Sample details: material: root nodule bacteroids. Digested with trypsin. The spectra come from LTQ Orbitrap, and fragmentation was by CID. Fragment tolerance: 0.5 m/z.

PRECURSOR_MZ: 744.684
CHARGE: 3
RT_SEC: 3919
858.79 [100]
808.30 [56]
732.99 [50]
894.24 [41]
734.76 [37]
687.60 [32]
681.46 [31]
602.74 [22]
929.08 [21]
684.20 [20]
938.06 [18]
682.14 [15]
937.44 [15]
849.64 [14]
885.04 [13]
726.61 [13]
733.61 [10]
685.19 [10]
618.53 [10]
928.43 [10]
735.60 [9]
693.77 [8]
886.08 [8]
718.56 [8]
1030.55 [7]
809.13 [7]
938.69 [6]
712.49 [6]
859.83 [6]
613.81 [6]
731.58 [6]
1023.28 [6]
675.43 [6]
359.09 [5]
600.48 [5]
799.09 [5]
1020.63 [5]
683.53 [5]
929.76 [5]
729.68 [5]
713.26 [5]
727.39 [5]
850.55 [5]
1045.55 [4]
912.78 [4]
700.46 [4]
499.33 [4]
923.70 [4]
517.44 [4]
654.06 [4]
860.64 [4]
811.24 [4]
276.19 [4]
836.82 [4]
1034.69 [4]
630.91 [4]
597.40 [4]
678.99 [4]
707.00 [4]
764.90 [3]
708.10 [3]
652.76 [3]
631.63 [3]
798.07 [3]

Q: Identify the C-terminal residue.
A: Lysine (K)

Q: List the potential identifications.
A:
1. GDWSATFTYPTGGKEAVDMAK - confident, 99%

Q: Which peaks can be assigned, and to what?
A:
ion	m/z
b3	359.09
y12^2	602.74
y13^2	684.20
y19^3	687.60
b14-H2O^2	726.61
y14^2	734.76
y15^2	808.30
y16-H2O^2	849.64
y16^2	858.79
b17^2 or y17-H2O^2	885.04
y17^2	894.24
y18-H2O^2	928.43
y18^2	937.44
y19^2	1030.55

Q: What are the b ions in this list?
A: b3.